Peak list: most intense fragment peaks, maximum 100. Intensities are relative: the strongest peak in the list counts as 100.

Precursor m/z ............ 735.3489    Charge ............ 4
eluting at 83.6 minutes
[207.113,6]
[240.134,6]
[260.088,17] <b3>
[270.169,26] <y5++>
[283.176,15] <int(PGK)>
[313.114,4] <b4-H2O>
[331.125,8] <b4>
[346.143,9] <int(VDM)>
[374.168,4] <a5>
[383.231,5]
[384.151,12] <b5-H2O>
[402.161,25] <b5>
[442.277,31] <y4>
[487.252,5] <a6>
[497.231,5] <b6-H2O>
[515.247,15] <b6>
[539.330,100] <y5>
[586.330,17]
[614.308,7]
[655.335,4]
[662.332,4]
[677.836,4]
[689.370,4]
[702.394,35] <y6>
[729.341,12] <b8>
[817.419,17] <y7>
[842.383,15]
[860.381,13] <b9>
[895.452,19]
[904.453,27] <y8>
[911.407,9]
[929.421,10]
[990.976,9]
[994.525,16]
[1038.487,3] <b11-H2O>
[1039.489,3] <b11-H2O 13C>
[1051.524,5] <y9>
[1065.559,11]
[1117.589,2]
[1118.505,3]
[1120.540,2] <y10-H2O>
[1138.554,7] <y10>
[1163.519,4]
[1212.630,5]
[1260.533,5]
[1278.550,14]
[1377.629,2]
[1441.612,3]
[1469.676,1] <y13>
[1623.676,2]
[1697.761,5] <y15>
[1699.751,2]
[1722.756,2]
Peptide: SGDAAIVDMVPGKPMCVESFSDYPPLGR
Confidence: confident
Elemental formula: C128H200N32O41S3
Precursor mass error: -1.6 ppm
Protein's organism: Mus musculus
Precursor neutral mass: 2937.366 Da
Order not shown by the fragments: S1-D3, V7-D8, V10-K13, P14-M15, C16-E18, P25-R28
Probable co-eluting peptide: GSIFAVFDSIQSAK (2+, m/z 735.38): 895.45 y8, 994.53 y9, 1065.56 y10, 1212.63 y11

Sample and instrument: This one is from Mus musculus. The sample: material: nuclear extract; extract: GFP-trap immunoprecipitate. Digestion: trypsin. For these measurements the instrument was Q Exactive HF-X and fragmentation was done by HCD.